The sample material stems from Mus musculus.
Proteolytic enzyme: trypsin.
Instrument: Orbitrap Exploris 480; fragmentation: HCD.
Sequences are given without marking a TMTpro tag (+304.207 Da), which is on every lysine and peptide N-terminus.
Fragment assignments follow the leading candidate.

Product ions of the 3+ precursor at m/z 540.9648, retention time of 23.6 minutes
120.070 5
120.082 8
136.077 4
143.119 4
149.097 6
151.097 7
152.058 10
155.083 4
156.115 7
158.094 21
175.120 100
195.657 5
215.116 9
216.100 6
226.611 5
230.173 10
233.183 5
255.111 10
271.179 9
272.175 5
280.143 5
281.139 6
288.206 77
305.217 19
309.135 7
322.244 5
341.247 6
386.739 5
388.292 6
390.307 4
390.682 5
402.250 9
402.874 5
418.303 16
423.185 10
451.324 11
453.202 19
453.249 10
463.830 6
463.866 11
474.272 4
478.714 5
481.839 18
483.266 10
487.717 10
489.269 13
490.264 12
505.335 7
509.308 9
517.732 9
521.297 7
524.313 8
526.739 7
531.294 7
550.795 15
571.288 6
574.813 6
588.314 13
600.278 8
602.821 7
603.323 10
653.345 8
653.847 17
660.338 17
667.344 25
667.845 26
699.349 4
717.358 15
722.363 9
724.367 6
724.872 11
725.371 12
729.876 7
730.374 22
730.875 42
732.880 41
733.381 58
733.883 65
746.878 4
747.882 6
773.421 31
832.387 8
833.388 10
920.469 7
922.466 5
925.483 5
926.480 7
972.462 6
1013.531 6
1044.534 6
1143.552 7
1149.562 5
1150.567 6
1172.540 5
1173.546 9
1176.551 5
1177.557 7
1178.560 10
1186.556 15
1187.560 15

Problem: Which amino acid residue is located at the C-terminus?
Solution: R = arginine.

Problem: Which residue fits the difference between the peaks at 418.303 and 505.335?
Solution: The interval measures 87.032 and matches serine (S), residue mass 87.032.

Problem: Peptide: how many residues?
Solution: 11 residues.

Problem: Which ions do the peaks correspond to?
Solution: 175.120 (y1 +R), 288.206 (y2 +L), 474.272 (y4 +GE), 588.314 (y5 +N), 717.358 (y6 +E), 832.387 (y7 +D), 418.303 (b1 +I), 505.335 (b2 +S), 602.821 (b8²⁺), 667.344 (b9²⁺ +E), 158.094 (y1-NH3), 271.179 (y2-NH3), 571.288 (y5-NH3), 699.349 (y6-H2O), 1186.556 (y10-NH3), 386.739 (b4-NH3²⁺), 390.307 (a1), 305.217 (cleaved tag), 667.845 (b9²⁺ 13C), 1187.560 (y10-NH3 13C)

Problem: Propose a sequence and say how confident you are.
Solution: ISQRDENGELR 99%

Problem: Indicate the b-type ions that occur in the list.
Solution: b1, b2, b8 and b9.

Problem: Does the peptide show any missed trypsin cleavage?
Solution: Cleavage did not occur after R4; the total is 1.

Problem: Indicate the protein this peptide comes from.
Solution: Protein phosphatase 1G (Ppm1g, Q61074), residues 457 to 467.

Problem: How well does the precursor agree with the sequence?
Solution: Against the calculated m/z of 540.9590, the error is +10.7 ppm.